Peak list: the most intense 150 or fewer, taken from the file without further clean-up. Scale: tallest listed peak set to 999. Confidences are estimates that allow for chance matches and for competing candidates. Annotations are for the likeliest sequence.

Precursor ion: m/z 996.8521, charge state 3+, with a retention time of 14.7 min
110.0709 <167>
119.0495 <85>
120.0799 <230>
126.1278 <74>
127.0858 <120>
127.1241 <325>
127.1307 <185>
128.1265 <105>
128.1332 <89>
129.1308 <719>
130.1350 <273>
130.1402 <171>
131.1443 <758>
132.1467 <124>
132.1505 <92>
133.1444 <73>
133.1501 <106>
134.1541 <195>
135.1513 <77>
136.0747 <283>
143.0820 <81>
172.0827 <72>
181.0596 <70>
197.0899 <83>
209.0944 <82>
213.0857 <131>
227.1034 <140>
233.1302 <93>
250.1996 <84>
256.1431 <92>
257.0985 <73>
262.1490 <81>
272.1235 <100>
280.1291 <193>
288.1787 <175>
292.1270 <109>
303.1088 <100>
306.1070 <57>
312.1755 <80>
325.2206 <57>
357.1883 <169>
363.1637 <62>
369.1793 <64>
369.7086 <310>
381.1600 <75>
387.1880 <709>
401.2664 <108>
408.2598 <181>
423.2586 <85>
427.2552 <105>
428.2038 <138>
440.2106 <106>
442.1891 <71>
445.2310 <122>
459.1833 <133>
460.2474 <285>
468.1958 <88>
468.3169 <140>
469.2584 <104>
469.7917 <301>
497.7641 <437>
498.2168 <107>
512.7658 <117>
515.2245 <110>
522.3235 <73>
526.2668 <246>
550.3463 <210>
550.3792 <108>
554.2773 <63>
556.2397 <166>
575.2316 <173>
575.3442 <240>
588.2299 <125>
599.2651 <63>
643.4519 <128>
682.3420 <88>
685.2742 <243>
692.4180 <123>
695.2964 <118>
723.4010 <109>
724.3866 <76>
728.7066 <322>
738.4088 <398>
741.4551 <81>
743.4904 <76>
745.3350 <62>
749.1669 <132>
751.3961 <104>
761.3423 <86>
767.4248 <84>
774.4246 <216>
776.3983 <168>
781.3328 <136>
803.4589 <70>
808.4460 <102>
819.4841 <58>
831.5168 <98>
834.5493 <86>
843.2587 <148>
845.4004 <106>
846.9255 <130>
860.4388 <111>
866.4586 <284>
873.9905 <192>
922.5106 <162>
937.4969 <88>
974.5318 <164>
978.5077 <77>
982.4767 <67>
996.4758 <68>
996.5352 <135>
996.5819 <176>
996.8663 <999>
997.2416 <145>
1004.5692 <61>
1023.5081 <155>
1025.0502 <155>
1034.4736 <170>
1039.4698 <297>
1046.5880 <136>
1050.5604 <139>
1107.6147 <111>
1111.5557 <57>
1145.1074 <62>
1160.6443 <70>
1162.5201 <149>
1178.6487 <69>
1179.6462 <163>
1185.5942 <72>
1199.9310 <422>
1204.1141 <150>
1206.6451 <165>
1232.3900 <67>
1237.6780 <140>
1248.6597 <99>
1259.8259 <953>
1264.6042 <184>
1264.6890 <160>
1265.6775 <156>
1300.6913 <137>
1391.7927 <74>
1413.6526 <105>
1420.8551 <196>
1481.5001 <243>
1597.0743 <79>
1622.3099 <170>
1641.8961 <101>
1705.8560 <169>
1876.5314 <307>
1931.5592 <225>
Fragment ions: y4 (387.1880), b3 (575.3442), b4 (738.4088), b5 (866.4586), b6 (937.4969), b8 (1107.6147), b9 (1178.6487), y2-H2O (143.0820), y3-H2O (272.1235), y4-H2O (369.1793), y5-H2O (498.2168), y7-H2O (682.3420), y16-H2O (1705.8560), b9-H2O (1160.6443), b10-NH3 (1248.6597), imm(Y) (136.0747), tag reporter (126.1278), tag reporter (127.1241), tag reporter (127.1307), tag reporter (128.1265), tag reporter (128.1332), tag reporter (129.1308), tag reporter (130.1350), tag reporter (130.1402), tag reporter (131.1443), tag reporter (132.1467), tag reporter (132.1505), tag reporter (133.1444), tag reporter (133.1501), tag reporter (134.1541), tag reporter (135.1513)
Plausible peptides:
1. [+304.2071]-QAAYQAGLASPENSEQLIIALEPEAA, probability 60%
Precursor neutral mass: 2987.534 Da

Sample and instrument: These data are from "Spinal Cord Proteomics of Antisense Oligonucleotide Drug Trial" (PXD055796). This one is from Homo sapiens. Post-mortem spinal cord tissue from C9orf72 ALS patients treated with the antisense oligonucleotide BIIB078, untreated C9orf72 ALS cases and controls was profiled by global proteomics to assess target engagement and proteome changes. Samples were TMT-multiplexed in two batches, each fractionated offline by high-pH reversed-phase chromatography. Conditions of this sample: run type: fraction series; material: spinal cord tissue; extract: high-pH reversed-phase peptide fraction; fraction: 55. Digested with trypsin. MS2 spectra: HCD, acquired on Orbitrap Astral.